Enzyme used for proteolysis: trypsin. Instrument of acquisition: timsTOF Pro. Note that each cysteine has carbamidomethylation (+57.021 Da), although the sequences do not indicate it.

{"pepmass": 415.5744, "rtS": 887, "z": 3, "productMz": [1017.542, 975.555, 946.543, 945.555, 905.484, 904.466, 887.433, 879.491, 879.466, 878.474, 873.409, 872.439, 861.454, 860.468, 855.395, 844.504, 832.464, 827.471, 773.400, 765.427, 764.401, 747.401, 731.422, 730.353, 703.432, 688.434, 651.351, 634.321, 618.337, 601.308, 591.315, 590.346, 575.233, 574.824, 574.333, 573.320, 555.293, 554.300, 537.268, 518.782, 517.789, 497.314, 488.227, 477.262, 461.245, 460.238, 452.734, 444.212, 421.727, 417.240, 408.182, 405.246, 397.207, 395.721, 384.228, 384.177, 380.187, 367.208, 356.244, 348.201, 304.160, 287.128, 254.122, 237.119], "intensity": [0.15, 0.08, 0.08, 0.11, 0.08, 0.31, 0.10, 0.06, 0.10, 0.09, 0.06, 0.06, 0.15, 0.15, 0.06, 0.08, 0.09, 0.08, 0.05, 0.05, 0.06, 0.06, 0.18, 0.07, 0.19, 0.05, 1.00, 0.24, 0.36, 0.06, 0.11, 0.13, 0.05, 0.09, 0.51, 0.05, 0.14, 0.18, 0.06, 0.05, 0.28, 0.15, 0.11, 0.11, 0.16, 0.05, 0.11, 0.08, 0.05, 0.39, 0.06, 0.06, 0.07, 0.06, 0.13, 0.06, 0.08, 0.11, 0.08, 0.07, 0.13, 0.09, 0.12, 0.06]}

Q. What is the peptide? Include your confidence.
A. {"PLINRPHLER": 0.99}

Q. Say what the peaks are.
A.
m/z 287.128: y2-NH3
m/z 304.160: y2
m/z 348.201: internal PHL
m/z 380.187: internal HLE
m/z 395.721: y6-NH3 2+
m/z 417.240: y3
m/z 452.734: y7-NH3 2+
m/z 461.245: y7 2+
m/z 497.314: internal LINR
m/z 517.789: y8 2+
m/z 537.268: y4-NH3
m/z 554.300: y4
m/z 574.333: y9 2+
m/z 634.321: y5-NH3
m/z 651.351: y5
m/z 904.466: y7-NH3
m/z 1017.542: y8-NH3